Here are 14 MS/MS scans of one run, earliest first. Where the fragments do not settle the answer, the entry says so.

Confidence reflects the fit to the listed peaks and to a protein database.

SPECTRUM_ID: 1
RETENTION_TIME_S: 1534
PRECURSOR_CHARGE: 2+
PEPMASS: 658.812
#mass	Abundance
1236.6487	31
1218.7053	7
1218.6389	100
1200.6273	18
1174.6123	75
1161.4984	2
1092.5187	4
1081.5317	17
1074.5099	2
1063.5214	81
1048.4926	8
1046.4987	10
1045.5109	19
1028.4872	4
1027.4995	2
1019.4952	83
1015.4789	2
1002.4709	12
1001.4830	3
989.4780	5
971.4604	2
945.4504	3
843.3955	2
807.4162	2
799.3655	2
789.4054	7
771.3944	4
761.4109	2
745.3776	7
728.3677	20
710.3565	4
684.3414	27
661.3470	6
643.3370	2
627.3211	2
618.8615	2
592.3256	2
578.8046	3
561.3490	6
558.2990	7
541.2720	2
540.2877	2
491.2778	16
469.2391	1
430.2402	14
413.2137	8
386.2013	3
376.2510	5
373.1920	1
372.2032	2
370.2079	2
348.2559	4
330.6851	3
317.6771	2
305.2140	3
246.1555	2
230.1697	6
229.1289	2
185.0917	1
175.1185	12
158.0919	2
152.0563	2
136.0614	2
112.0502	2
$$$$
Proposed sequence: [TMTpro]-ADTS[Phospho]QPSAR
Match confidence: very strong, 99%
Theoretical neutral mass: 1315.6094 Da; Matched intensity: 17%; Neutral mass: 1315.609 Da
Annotated peaks: 158.0919: y_1-17, 175.1185: y_1, 229.1289: y_2-17, 246.1555: y_2, 305.2140: whole tag, 348.2559: a_1, 376.2510: b_1, 413.2137: y_4-17, 430.2402: y_4, 491.2778: b_2, 540.2877: y_5-18, 541.2720: y_5-17, 558.2990: y_5, 592.3256: b_3, 627.3211: y_6-98, 661.3470: b_4-98, 728.3677: y_7-98, 789.4054: b_5-98, 843.3955: y_8-98

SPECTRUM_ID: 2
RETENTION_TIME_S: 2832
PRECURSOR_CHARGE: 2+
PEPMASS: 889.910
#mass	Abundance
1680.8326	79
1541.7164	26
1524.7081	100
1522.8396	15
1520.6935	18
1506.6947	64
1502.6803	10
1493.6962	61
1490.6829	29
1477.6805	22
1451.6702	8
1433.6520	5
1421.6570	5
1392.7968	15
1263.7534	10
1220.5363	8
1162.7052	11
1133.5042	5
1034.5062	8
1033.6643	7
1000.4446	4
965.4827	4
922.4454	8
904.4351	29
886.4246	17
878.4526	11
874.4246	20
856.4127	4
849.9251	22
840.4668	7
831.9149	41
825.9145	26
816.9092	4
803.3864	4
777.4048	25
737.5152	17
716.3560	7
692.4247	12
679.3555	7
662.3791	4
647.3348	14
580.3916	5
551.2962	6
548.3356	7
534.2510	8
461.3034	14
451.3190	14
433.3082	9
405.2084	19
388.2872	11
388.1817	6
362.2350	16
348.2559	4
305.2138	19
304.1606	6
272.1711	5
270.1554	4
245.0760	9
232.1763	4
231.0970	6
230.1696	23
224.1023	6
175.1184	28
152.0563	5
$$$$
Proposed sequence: [TMTpro]-GVSNDTSS[Phospho]LETER
Match confidence: very strong, 98%
Theoretical neutral mass: 1777.8056 Da; Matched intensity: 25%; Neutral mass: 1777.805 Da
Annotated peaks: 175.1184: y_1, 304.1606: y_2, 305.2138: whole tag, 362.2350: b_1, 388.1817: y_3-17, 405.2084: y_3, 433.3082: a_2, 461.3034: b_2, 534.2510: y_4, 548.3356: b_3, 647.3348: y_5, 662.3791: b_4, 716.3560: y_6-98, 777.4048: b_5, 803.3864: y_7-98, 878.4526: b_6, 904.4351: y_8-98, 965.4827: b_7, 1034.5062: b_8-98, 1133.5042: y_10-98, 1220.5363: y_11-98

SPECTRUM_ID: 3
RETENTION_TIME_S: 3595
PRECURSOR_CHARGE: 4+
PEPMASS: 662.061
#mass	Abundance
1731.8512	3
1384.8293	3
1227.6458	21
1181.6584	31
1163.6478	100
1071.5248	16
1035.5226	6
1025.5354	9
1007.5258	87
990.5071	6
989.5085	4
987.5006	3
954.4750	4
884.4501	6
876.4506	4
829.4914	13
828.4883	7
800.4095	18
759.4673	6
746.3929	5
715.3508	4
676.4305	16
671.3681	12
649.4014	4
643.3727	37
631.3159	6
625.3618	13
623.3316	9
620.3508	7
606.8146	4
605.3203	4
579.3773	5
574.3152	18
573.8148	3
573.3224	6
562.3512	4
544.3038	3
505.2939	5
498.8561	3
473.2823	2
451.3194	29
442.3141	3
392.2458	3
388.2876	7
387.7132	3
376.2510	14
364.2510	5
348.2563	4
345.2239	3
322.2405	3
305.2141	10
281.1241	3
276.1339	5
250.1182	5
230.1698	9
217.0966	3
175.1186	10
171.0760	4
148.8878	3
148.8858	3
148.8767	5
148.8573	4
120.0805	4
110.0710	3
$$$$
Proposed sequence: [TMTpro]-AES[Phospho]PETSAVESTQST[Phospho]PQK[TMTpro]
Match confidence: moderate, 65%
Other candidates: [TMTpro]-AES[Phospho]PETS[Phospho]AVESTQSTPQK[TMTpro] (very weak, 10%); [TMTpro]-AES[Phospho]PETSAVESTQS[Phospho]TPQK[TMTpro] (very weak, 10%); [TMTpro]-AES[Phospho]PETSAVES[Phospho]TQSTPQK[TMTpro] (very weak, 5%)
Localization is not certain.
Neutral mass: 2644.215 Da
Annotated peaks (first sequence): 305.2141: whole tag, 348.2563: a_1, 376.2510: b_1, 451.3194: y_1, 505.2939: b_2, 562.3512: y_2-17, 574.3152: b_3-98, 579.3773: y_2, 671.3681: b_4-98, 676.4305: y_3, 759.4673: y_4-98, 800.4095: b_5-98

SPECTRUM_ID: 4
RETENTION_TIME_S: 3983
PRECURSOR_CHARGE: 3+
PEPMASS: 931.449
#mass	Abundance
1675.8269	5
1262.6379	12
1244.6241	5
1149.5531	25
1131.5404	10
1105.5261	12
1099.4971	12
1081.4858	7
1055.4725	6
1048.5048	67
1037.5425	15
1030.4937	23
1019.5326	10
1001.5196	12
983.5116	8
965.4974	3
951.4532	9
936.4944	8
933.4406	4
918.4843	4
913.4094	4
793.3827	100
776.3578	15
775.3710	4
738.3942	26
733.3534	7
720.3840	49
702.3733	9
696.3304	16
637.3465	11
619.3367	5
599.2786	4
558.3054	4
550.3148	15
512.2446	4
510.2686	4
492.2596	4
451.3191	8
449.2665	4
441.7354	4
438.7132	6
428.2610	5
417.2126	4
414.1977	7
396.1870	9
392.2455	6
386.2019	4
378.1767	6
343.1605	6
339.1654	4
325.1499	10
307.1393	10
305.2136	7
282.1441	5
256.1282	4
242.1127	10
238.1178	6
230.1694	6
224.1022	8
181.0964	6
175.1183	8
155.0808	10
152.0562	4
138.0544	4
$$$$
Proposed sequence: [TMTpro]-SGTSTPTT[Phospho]PGSTAITPGTPPSYSSR
Match confidence: moderate, 75%
Other candidates: [TMTpro]-SGTSTPTTPGS[Phospho]TAITPGTPPSYSSR (very weak, 15%); [TMTpro]-SGTSTPTTPGST[Phospho]AITPGTPPSYSSR (very weak, 5%)
Localization is not certain.
Neutral mass: 2791.325 Da
Annotated peaks (first sequence): 155.0808: int(PG), 175.1183: y_1, 224.1022: int(PGS-18), 238.1178: int(TPG-18), 242.1127: int(PGS), 256.1282: int(TPG), 282.1441: int(PPS), 305.2136: whole tag, 343.1605: int(PGST), 392.2455: b_1, 414.1977: int(PGSTA), 438.7132: y_8-18^2+, 449.2665: b_2, 512.2446: y_4, 550.3148: b_3, 599.2786: y_5, 619.3367: b_4-18, 637.3465: b_4, 696.3304: y_6, 720.3840: b_5-18, 738.3942: b_5, 775.3710: y_7-18, 776.3578: y_7-17, 793.3827: y_7, 918.4843: b_7-18, 933.4406: y_9-18, 936.4944: b_7, 951.4532: y_9, 1019.5326: b_8-98, 1030.4937: y_10-18, 1048.5048: y_10, 1099.4971: b_8-18, 1131.5404: y_11-18, 1149.5531: y_11, 1244.6241: y_12-18, 1262.6379: y_12, 1675.8269: y_17

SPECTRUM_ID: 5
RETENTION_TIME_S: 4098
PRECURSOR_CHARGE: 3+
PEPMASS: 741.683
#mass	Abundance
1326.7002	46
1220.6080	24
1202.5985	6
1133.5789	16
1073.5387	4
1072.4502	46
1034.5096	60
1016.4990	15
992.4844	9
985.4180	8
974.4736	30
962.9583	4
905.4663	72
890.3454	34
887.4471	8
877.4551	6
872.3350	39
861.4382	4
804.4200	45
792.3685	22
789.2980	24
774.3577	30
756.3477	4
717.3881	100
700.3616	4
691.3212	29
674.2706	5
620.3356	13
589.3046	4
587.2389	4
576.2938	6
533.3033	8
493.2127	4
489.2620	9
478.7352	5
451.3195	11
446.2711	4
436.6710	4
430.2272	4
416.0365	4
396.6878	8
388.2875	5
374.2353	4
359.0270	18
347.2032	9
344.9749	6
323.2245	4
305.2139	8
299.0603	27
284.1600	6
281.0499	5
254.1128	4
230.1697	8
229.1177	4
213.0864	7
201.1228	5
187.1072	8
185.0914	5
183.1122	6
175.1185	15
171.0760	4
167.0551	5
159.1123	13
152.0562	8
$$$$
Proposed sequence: [TMTpro]-S[Phospho]DSDTLSVETSPSSVATR
Match confidence: strong, 90%
Other candidates: [TMTpro]-SDS[Phospho]DTLSVETSPSSVATR (very weak, 10%)
Localization is not certain.
Theoretical neutral mass: 2222.0276 Da; Matched intensity: 70%; Neutral mass: 2222.027 Da
Annotated peaks (first sequence): 159.1123: int(SV-28), 175.1185: y_1, 183.1122: int(LS-18), 185.0914: int(SP), 187.1072: int(SV), 201.1228: int(LS), 229.1177: int(VE), 305.2139: whole tag, 347.2032: y_3, 446.2711: y_4, 489.2620: b_2-98, 533.3033: y_5, 576.2938: b_3-98, 587.2389: b_2, 620.3356: y_6, 674.2706: b_3, 691.3212: b_4-98, 700.3616: y_7-17, 717.3881: y_7, 789.2980: b_4, 792.3685: b_5-98, 804.4200: y_8, 872.3350: b_5-18, 890.3454: b_5, 905.4663: y_9, 985.4180: b_6-18, 992.4844: b_7-98, 1016.4990: y_10-18, 1034.5096: y_10, 1072.4502: b_7-18, 1133.5789: y_11, 1202.5985: y_12-18, 1220.6080: y_12

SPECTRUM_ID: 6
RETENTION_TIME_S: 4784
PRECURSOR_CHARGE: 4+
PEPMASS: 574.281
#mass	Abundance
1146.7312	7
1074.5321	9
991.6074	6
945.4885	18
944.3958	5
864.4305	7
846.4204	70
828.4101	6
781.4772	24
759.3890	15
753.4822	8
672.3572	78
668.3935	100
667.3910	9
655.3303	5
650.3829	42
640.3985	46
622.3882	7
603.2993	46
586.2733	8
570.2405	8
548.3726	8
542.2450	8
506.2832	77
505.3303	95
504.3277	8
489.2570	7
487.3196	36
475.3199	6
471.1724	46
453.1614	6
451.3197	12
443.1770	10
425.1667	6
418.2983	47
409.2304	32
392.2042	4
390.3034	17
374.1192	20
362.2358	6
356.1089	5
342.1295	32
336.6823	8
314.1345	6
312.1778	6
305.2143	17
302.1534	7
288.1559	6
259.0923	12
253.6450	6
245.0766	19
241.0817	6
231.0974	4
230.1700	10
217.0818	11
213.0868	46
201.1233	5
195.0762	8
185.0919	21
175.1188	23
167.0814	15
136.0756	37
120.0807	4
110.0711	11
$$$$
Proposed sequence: [TMTpro]-ISYIPDEEVSSPS[Phospho]PPHR
Match confidence: very strong, 99%
Theoretical neutral mass: 2293.0952 Da; Matched intensity: 84%; Neutral mass: 2293.095 Da
Annotated peaks: 110.0711: Imm-H, 136.0756: Imm-Y, 167.0814: int(SP-18), 175.1188: y_1, 185.0919: int(SP), 213.0868: int(PD), 217.0818: int(DE-28), 231.0974: int(EE-28), 241.0817: int(EE-18), 245.0766: int(DE), 253.6450: y_4^2+, 259.0923: int(EE), 288.1559: y_5-98^2+, 305.2143: whole tag, 312.1778: y_2, 336.6823: y_6-98^2+, 342.1295: int(PDE), 356.1089: int(DEE-18), 374.1192: int(DEE), 390.3034: a_1, 392.2042: y_3-17, 409.2304: y_3, 418.2983: b_1, 471.1724: int(PDEE), 487.3196: b_2-18, 489.2570: y_4-17, 505.3303: b_2, 506.2832: y_4, 570.2405: int(PDEEV), 640.3985: a_3, 650.3829: b_3-18, 668.3935: b_3, 672.3572: y_6-98, 753.4822: a_4, 759.3890: y_7-98, 781.4772: b_4, 846.4204: y_8-98, 944.3958: y_8, 945.4885: y_9-98, 1074.5321: y_10-98

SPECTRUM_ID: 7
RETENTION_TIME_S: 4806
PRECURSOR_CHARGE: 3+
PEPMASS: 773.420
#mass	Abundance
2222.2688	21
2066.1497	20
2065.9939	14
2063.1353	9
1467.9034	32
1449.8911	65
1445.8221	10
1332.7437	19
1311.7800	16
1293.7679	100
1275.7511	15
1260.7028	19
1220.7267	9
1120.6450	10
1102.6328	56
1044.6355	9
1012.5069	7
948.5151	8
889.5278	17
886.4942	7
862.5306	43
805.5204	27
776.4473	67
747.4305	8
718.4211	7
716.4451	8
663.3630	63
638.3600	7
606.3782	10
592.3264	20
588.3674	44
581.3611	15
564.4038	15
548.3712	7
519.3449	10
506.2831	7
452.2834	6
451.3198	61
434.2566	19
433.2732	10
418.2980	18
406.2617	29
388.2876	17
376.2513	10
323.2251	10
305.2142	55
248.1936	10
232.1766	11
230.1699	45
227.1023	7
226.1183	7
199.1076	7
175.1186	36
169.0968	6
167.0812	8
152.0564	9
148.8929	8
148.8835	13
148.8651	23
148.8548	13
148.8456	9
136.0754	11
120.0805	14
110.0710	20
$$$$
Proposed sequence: [TMTpro]-ESAALLASAPMS[Phospho]PTK[TMTpro]R
Match confidence: strong, 95%
Other candidates: [TMTpro]-ESAALLAS[Phospho]APMSPTK[TMTpro]R (very weak, 5%)
Localization is not certain.
Theoretical neutral mass: 2317.2362 Da; Matched intensity: 31%; Neutral mass: 2317.238 Da
Annotated peaks (first sequence): 175.1186: y_1, 305.2142: whole tag, 406.2617: a_1, 434.2566: b_1, 592.3264: b_3, 663.3630: b_4, 776.4473: b_5, 805.5204: y_4, 889.5278: b_6, 1102.6328: y_7-98, 1260.7028: y_9-98

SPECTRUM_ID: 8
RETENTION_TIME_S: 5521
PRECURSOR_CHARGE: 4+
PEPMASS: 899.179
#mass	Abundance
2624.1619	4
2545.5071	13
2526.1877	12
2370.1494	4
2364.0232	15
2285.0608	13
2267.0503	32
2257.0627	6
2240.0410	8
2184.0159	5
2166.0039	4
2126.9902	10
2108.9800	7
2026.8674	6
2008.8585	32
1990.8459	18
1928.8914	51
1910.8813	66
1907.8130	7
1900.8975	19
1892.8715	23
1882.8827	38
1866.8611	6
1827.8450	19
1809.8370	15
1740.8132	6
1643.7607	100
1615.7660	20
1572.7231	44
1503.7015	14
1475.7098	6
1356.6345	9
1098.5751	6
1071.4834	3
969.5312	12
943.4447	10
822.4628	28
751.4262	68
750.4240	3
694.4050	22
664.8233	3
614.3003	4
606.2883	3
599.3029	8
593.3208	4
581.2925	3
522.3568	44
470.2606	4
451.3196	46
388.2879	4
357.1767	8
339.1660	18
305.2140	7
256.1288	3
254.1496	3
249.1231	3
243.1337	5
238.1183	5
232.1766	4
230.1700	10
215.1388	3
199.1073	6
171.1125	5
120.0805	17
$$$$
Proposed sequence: [TMTpro]-SNSFSDEREFS[Phospho]APSTPTGTLEFAGGDAK[TMTpro]
Match confidence: strong, 95%
Theoretical neutral mass: 3592.6856 Da; Matched intensity: 63%; Neutral mass: 3592.687 Da
Annotated peaks: 120.0805: Imm-F, 171.1125: int(TP-28), 199.1073: int(TP), 215.1388: int(TL), 238.1183: int(APS-18), 243.1337: int(LE), 256.1288: int(APS), 305.2140: whole tag, 357.1767: int(APST), 451.3196: y_1, 470.2606: int(PTGTL), 522.3568: y_2, 593.3208: b_3, 599.3029: int(PTGTLE), 614.3003: b_8^2+, 694.4050: y_4, 751.4262: y_5, 822.4628: y_6, 969.5312: y_7, 1071.4834: b_7, 1098.5751: y_8, 1356.6345: b_9, 1475.7098: a_10, 1503.7015: b_10, 1572.7231: b_11-98, 1643.7607: b_12-98, 1740.8132: b_13-98, 1827.8450: b_14-98, 1907.8130: b_14-18, 1928.8914: b_15-98, 2008.8585: b_15-18, 2026.8674: b_15, 2126.9902: b_17-98, 2184.0159: b_18-98, 2285.0608: b_19-98

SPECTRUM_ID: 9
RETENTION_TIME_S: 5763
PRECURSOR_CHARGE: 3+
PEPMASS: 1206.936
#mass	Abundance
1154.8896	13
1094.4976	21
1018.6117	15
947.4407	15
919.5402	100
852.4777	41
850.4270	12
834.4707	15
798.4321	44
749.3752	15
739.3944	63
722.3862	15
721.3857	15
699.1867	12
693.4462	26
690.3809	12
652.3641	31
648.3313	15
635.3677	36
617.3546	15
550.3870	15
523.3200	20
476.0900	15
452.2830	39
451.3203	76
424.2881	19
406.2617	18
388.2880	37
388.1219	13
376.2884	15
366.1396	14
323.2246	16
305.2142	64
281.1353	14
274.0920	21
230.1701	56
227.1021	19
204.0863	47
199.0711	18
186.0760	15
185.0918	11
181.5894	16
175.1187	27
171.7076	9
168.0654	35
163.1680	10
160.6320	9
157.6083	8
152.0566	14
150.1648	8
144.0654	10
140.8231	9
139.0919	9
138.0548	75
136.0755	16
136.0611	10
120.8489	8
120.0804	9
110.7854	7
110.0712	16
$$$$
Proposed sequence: [TMTpro]-FAESLPS[Phospho]DEEGENYSK[TMTpro]EVPEIEK[TMTpro]
Match confidence: weak, 60%
Other candidates: [TMTpro]-FAESLPSDEEGENYS[Phospho]K[TMTpro]EVPEIEK[TMTpro] (very weak, 15%); [TMTpro]-FAESLPSDEEGENY[Phospho]SK[TMTpro]EVPEIEK[TMTpro] (very weak, 10%)
Localization is not certain.
Neutral mass: 3617.786 Da
Annotated peaks (first sequence): 120.0804: Imm-F, 136.0755: Imm-Y, 305.2142: whole tag, 424.2881: a_1, 451.3203: y_1, 452.2830: b_1, 523.3200: b_2, 652.3641: b_3, 693.4462: y_3, 721.3857: b_4-18, 739.3944: b_4, 834.4707: b_5-18, 852.4777: b_5, 919.5402: y_5, 1018.6117: y_6

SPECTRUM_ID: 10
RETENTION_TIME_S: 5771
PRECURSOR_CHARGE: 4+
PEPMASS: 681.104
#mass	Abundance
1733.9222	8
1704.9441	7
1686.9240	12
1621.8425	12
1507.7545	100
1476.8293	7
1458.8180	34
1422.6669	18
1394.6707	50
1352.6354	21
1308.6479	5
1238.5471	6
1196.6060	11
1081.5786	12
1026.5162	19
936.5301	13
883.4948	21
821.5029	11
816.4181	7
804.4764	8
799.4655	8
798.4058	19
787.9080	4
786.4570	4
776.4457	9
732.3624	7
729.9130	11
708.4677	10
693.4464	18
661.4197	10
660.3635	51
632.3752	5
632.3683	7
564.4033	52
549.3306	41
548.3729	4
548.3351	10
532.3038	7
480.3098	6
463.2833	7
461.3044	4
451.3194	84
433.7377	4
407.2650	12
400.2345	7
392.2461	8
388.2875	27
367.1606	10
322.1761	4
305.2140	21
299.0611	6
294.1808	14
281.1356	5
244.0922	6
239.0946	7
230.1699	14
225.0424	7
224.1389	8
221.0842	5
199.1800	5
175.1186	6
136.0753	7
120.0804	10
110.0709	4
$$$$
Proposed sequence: [TMTpro]-SAS[Phospho]QSS[Phospho]LDK[TMTpro]LDQELK[TMTpro]
Match confidence: weak, 60%
Other candidates: [TMTpro]-SAS[Phospho]QS[Phospho]SLDK[TMTpro]LDQELK[TMTpro] (very weak, 30%); [TMTpro]-SASQS[Phospho]S[Phospho]LDK[TMTpro]LDQELK[TMTpro] (very weak, 10%)
Localization is not certain.
Neutral mass: 2720.387 Da
Annotated peaks (first sequence): 305.2140: whole tag, 392.2461: b_1, 451.3194: y_1, 463.2833: b_2, 532.3038: b_3-98, 564.4033: y_2, 660.3635: b_4-98, 661.4197: int(LDK[TMTpro]), 693.4464: y_3, 776.4457: int(DK[TMTpro]LD), 787.9080: b_9-98^2+, 804.4764: y_4-17, 821.5029: y_4, 936.5301: y_5

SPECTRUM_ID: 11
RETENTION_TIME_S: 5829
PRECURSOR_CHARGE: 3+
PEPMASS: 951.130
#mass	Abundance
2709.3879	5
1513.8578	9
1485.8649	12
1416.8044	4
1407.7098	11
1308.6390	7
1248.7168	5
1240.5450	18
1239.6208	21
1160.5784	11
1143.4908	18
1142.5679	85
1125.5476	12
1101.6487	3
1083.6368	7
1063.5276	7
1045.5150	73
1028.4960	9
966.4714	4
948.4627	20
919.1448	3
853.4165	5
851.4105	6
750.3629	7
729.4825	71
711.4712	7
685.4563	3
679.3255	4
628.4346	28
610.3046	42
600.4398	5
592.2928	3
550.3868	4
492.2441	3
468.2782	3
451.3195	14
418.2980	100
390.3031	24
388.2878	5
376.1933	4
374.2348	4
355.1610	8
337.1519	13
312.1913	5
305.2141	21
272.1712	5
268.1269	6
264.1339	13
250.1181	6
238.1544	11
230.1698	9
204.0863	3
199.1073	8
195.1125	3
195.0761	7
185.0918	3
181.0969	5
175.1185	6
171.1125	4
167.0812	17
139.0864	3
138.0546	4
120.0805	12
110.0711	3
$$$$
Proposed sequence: [TMTpro]-IPITPTSSFVS[Phospho]PPPPTAS[Phospho]PHSNR
Match confidence: very strong, 98%
Theoretical neutral mass: 2850.3679 Da; Matched intensity: 73%; Neutral mass: 2850.368 Da
Annotated peaks: 110.0711: Imm-H, 120.0805: Imm-F, 171.1125: int(TP-28), 175.1185: y_1, 181.0969: int(TP-18), 195.1125: int(PP), 199.1073: int(TP), 305.2141: whole tag, 312.1913: int(PIT), 376.1933: y_3, 390.3031: a_1, 418.2980: b_1, 592.2928: y_5-18, 600.4398: a_3, 610.3046: y_5, 628.4346: b_3, 679.3255: y_6-98, 711.4712: b_4-18, 729.4825: b_4, 750.3629: y_7-98, 851.4105: y_8-98, 948.4627: y_9-98, 1045.5150: y_10-98, 1083.6368: b_8-18, 1101.6487: b_8, 1142.5679: y_11-98, 1143.4908: y_10, 1239.6208: y_12-98, 1240.5450: y_11, 1248.7168: b_9, 1416.8044: b_11-98, 1513.8578: b_12-98

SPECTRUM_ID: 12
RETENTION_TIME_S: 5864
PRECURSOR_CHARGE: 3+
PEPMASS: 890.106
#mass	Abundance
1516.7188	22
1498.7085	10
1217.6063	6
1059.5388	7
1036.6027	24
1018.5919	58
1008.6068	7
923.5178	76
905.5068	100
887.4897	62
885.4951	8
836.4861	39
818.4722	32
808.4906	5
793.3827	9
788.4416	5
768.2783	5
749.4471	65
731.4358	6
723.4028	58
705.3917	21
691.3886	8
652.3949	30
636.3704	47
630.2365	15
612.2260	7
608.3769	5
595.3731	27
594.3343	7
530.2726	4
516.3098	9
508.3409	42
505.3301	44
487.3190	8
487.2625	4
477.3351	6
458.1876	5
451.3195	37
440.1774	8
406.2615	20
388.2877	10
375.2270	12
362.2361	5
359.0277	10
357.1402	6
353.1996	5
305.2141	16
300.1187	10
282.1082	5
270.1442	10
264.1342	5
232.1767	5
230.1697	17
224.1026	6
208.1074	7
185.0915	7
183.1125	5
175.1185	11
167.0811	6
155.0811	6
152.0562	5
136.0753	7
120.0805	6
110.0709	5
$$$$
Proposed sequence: [TMTpro]-TVMSLSLPSDGTGDSS[Phospho]PGSGK[TMTpro]
Match confidence: very strong, 99%
Theoretical neutral mass: 2667.2960 Da; Matched intensity: 73%; Neutral mass: 2667.296 Da
Annotated peaks: 155.0811: int(PG), 167.0811: int(PS-18), 185.0915: int(PS), 282.1082: int(PSD-18), 300.1187: int(PSD), 305.2141: whole tag, 357.1402: int(PSDG), 375.2270: y_5^2+, 406.2615: b_1, 451.3195: y_1, 458.1876: int(PSDGT), 477.3351: a_2, 487.3190: b_2-18, 505.3301: b_2, 508.3409: y_2, 595.3731: y_3, 608.3769: a_3, 636.3704: b_3, 652.3949: y_4, 705.3917: b_4-18, 723.4028: b_4, 731.4358: y_5-18, 749.4471: y_5, 808.4906: a_5, 818.4722: b_5-18, 836.4861: b_5, 905.5068: b_6-18, 923.5178: b_6, 1008.6068: a_7, 1018.5919: b_7-18, 1036.6027: b_7

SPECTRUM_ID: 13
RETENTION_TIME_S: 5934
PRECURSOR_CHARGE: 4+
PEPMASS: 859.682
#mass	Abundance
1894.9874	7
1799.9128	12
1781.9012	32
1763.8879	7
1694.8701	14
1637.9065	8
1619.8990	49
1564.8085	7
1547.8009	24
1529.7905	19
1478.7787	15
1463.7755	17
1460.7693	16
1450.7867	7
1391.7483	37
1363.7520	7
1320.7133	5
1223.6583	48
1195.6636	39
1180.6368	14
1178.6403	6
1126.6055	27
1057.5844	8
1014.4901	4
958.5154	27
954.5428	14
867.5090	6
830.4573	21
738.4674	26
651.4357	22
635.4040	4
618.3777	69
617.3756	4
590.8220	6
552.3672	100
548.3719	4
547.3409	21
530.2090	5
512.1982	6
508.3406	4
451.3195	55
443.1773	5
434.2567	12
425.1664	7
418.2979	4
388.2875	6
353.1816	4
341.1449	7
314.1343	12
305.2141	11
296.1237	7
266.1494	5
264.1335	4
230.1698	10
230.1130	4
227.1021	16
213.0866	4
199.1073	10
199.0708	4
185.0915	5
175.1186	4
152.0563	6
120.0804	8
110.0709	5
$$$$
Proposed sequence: [TMTpro]-ELAPDQVS[Phospho]PPASSFSLASSPESESVTK[TMTpro]
Match confidence: strong, 95%
Theoretical neutral mass: 3434.6991 Da; Matched intensity: 65%; Neutral mass: 3434.699 Da
Annotated peaks: 120.0804: Imm-F, 185.0915: int(SP), 199.1073: int(PE-28), 213.0866: int(PD), 227.1021: int(PE), 266.1494: int(PPA), 296.1237: int(SPE-18), 305.2141: whole tag, 314.1343: int(SPE), 341.1449: int(PDQ), 353.1816: int(PPAS), 434.2567: b_1, 443.1773: int(PESE), 451.3195: y_1, 530.2090: int(PESES), 547.3409: b_2, 552.3672: y_2, 590.8220: y_8^2+, 618.3777: b_3, 651.4357: y_3, 738.4674: y_4, 830.4573: b_5, 867.5090: y_5, 954.5428: y_6, 958.5154: b_6, 1057.5844: b_7, 1126.6055: b_8-98, 1180.6368: y_8, 1223.6583: b_9-98, 1320.7133: b_10-98, 1391.7483: b_11-98, 1478.7787: b_12-98, 1799.9128: b_15-98

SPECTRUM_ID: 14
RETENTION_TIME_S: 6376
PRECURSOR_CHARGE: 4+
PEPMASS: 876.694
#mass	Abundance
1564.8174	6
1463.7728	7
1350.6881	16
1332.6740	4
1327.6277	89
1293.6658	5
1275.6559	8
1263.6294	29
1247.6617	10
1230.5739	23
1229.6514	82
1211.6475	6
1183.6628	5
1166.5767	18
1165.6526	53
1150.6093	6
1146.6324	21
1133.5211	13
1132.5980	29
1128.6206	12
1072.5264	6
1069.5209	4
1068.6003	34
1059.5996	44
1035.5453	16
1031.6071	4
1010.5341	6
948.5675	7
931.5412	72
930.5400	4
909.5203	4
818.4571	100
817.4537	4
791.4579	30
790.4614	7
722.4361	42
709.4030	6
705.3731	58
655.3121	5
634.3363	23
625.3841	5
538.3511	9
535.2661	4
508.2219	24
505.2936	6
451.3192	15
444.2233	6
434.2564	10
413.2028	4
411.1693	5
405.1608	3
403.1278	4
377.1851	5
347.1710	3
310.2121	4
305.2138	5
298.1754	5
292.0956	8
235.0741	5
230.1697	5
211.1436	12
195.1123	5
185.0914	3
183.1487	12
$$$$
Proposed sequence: [TMTpro]-EAEALLQSM[Oxidation]GLTTDSPIVPPPM[Oxidation]S[Phospho]PSSK[TMTpro]
Match confidence: very strong, 99%
Theoretical neutral mass: 3502.7473 Da; Matched intensity: 81%; Neutral mass: 3502.747 Da
Annotated peaks: 183.1487: int(PI-28), 185.0914: int(SP), 195.1123: int(PP), 211.1436: int(PI), 235.0741: int(SM[Oxidation]), 292.0956: int(SM[Oxidation]G), 298.1754: int(SPI), 305.2138: whole tag, 310.2121: int(PIV), 405.1608: int(TTDS), 413.2028: int(DSPI), 434.2564: b_1, 451.3192: y_1, 505.2936: b_2, 538.3511: y_2, 625.3841: y_3, 634.3363: b_3, 655.3121: y_9-18^2+, 705.3731: b_4, 722.4361: y_4, 790.4614: a_5, 791.4579: y_5-98, 818.4571: b_5, 931.5412: b_6, 1031.6071: a_7, 1035.5453: y_7-98, 1059.5996: b_7, 1069.5209: y_7-64, 1128.6206: b_8-18, 1132.5980: y_8-98, 1133.5211: y_7, 1146.6324: b_8, 1166.5767: y_8-64, 1229.6514: y_9-98, 1230.5739: y_8, 1263.6294: y_9-64, 1275.6559: b_9-18, 1293.6658: b_9, 1327.6277: y_9, 1332.6740: b_10-18, 1350.6881: b_10, 1463.7728: b_11, 1564.8174: b_12

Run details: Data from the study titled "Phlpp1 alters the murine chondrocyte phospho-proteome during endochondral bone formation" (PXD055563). The sample under study is from Mus musculus. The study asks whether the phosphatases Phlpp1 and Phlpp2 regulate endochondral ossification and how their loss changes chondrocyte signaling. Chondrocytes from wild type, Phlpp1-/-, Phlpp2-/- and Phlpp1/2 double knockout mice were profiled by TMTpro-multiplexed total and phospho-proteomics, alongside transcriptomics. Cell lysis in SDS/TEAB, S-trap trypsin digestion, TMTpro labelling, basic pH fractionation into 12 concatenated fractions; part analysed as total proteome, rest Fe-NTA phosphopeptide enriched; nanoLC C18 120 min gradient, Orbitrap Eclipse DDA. Conditions of this sample: material: chondrocytes; extract: phosphopeptide enriched (Fe-NTA); fraction: 04. The sample was digested using trypsin.